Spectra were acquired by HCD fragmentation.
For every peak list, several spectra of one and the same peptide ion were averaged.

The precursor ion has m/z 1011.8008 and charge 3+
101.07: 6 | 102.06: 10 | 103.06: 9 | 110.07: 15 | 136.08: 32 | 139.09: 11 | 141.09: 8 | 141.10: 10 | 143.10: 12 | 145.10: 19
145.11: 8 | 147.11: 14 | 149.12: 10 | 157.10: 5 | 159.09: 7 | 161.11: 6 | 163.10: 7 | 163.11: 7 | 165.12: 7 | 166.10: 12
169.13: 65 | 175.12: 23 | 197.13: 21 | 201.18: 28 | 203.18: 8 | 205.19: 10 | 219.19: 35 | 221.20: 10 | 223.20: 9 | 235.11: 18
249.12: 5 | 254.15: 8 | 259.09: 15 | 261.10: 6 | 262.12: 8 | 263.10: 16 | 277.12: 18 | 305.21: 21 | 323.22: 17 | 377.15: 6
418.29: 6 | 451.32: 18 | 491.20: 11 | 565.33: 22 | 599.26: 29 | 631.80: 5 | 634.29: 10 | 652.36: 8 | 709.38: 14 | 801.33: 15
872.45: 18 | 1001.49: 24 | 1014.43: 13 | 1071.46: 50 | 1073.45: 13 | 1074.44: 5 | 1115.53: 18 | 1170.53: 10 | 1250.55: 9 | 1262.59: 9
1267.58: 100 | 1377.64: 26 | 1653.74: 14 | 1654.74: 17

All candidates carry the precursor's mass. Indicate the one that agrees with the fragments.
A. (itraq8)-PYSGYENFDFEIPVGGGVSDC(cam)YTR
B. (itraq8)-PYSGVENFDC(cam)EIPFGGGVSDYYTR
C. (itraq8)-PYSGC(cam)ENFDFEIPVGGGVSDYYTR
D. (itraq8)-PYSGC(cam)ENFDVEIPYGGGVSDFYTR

(itraq8)-PYSGYENFDFEIPVGGGVSDC(cam)YTR, labeled A. Matches (b and y ions) = 17 for A, 4 for B, 4 for C and 5 for D.

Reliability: 99%
Annotated peaks:
1267.58 y(12)
169.13 int(PV-CO)
1071.46 y(10)
136.08 imm. Y
599.26 y(4)
1377.64 b(9)
1001.49 b(6)
175.12 y(1)
565.33 b(2)
305.21 cleaved tag
197.13 int(PV)
872.45 b(5)
277.12 int(FE)
235.11 int(FD-CO)
1115.53 b(7)
1654.74 b(11) iso1
263.10 int(FD)
801.33 y(6)
1653.74 b(11)
709.38 b(4)
1014.43 y(9)
634.29 y(12)++
1170.53 y(11)
102.06 imm. E
1250.55 y(12)-NH3
1262.59 b(8)
254.15 int(PVG)
262.12 int(NF)
652.36 b(3)
377.15 int(NFD)
157.10 int(VG)
249.12 int(FE-CO)